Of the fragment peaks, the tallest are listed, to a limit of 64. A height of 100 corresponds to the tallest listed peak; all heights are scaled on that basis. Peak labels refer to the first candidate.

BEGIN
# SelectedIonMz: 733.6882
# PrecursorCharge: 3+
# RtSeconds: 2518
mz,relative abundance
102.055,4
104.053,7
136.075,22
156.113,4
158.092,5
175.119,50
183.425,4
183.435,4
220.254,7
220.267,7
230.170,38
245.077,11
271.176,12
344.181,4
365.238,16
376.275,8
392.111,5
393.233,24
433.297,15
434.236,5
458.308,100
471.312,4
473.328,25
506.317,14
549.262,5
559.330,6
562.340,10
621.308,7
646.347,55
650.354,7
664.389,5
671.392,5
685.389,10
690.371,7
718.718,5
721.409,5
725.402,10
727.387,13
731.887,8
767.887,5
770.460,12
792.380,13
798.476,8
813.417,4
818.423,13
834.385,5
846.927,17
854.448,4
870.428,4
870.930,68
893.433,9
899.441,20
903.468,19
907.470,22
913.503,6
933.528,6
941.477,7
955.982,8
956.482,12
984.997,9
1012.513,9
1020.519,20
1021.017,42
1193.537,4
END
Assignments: y1 +R (175.12) | y4 +STA (434.24) | y5 +D (549.26) | y8 +GSV (792.38) | y9 +T (893.43) | b3 +[+229.1629]-ELS (559.33) | b4 +M (690.37) | b5 +Q (818.42) | b8 +MDE (1193.54) | y1-NH3 (158.09) | Imm-E (102.06) | Imm-M (104.05) | whole tag (230.17)
Call: [+229.1629]-ELSMQMDELTGSVDSTAR (0.90)
Molecular formula: C86[13C]4H152N23[15N]O35S2
Precursor error: +1.4 ppm
Matched intensity: 18%
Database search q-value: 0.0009
From protein: Chemotaxis protein (DQK91_13875, A0A6P1ZE19)
Protein positions: 411-428
Order not shown by the fragments: E1-S3, M6-E8, G11-V13, S15-A17
Further peaks fit a co-eluting peptide: [+229.1629]-AMGPVIDEM[+15.9949]ASEYEGK[+229.1629] (3+), giving y1 (376.28) | y2 (433.30) | y3 (562.34) | b5 (685.39) | y4 (725.40) | b6 (798.48) | y5 (854.45) | b7 (913.50) | y6 (941.48) | y7 (1012.51)

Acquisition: This sample is of Oceanidesulfovibrio marinus origin. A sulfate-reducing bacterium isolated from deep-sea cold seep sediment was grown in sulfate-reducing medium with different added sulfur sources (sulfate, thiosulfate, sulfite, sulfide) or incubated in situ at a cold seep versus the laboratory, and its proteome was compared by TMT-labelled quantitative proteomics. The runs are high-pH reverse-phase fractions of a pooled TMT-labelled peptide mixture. Conditions of this sample: run type: fraction series; strain: CS1; material: cells. The peptides result from digestion with trypsin. These are HCD spectra acquired on Q Exactive Plus.